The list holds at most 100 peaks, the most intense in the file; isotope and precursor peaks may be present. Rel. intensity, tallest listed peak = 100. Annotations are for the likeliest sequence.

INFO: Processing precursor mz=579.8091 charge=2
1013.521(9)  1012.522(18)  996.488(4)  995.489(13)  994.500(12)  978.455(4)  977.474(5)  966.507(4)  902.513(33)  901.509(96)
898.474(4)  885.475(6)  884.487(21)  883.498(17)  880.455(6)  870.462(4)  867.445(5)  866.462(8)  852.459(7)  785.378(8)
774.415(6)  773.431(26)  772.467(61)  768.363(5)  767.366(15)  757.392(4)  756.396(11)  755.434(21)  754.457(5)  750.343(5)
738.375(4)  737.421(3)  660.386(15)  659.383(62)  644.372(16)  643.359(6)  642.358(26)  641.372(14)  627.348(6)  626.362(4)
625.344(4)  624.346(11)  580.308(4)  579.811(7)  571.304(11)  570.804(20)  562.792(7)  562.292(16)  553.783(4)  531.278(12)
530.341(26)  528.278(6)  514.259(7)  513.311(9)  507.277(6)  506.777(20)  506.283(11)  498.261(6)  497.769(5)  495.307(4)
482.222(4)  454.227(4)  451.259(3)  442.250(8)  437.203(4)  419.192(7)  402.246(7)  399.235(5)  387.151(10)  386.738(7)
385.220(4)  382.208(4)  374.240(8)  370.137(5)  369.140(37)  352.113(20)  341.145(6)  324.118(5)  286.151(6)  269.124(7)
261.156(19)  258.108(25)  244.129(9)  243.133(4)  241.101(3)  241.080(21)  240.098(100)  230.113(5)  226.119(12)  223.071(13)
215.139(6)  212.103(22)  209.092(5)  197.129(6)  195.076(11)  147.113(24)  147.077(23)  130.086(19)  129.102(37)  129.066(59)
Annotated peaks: 147.11 y1 +K | 261.16 y2 +N | 374.24 y3 +L | 530.34 y4 +R | 659.38 y5 +E | 772.47 y6 +I | 386.74 y6²⁺ | 901.51 y7 +E | 451.26 y7²⁺ | 258.11 b2 +EQ | 387.15 b3 +E | 785.38 b6 +IER | 129.10 y1-H2O | 130.09 y1-NH3 | 244.13 y2-NH3 | 513.31 y4-NH3 | 641.37 y5-H2O | 642.36 y5-NH3 | 754.46 y6-H2O | 755.43 y6-NH3 | 883.50 y7-H2O | 884.49 y7-NH3 | 442.25 y7-H2O²⁺ | 506.28 y8-H2O²⁺ | 506.78 y8-NH3²⁺ | 240.10 b2-H2O | 241.08 b2-NH3 | 369.14 b3-H2O | 482.22 b4-H2O | 767.37 b6-H2O | 880.46 b7-H2O | 994.50 b8-H2O | 230.11 a2 | 570.80 precursor-H2O²⁺ | 579.81 precursor²⁺ | 215.14 int. EI-CO | 243.13 int. EI | 286.15 int. ER | 399.24 int. IER | 528.28 int. EIER | 241.10 b2-H2O isotope | 507.28 y8-NH3²⁺ isotope | 571.30 precursor-H2O²⁺ isotope | 580.31 precursor²⁺ isotope | 643.36 y5-NH3 isotope | 660.39 y5 isotope | 768.36 b6-H2O isotope | 902.51 y7 isotope
Best hit: EQEIERLNK (0.99)
PTMs: none; Precursor mass error: -0.3 ppm; Matched intensity: 66%; Backbone bonds with an ion: 7 of 8; Order taken from the database: E1-Q2

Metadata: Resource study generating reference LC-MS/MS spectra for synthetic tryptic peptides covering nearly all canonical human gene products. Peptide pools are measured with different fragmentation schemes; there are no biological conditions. Experimental condition: run type: standard. Peptide fragmentation: HCD. Origin: chemical peptide synthesis.